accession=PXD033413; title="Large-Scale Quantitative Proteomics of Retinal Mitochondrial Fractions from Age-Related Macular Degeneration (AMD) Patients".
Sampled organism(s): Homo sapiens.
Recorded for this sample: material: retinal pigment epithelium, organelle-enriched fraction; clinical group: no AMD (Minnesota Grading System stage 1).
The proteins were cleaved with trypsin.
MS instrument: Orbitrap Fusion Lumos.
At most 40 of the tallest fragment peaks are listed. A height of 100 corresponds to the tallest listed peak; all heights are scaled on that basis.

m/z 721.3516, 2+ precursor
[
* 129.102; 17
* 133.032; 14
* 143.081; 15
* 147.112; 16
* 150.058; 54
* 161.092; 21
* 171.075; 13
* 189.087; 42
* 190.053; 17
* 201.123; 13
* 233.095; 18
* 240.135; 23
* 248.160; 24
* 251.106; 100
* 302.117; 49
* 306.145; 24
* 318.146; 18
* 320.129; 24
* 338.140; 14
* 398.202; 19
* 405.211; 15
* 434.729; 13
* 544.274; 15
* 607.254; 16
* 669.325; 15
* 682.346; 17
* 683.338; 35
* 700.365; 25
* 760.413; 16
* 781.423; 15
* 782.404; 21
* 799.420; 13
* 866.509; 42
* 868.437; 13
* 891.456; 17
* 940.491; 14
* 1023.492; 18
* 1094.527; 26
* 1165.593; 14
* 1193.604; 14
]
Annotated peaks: y2 251.106; y1 150.058; int. ST 189.087; b7-17 683.338; b7 700.365; int. SAF 306.145; y3-18 320.129; int. ST-28 161.092; b8-17 782.404; b4-18 398.202; y2-18 233.095; b7-18 682.346; int. VSAF 405.211; b8-18 781.423; b5 544.274; y3 338.140; b9-18 868.437; b8 799.420; int. ST-18 171.075; b2 201.123
Potential peptides:
- LSNTQGVVSAFSTM (secure)
Modifications: none
Monoisotopic mass: 1440.6919 Da
Precursor error: -2.2 ppm
Backbone bonds with an ion: 7 of 13
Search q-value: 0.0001
Protein's organism: Homo sapiens
Termini: one end was not made by the enzyme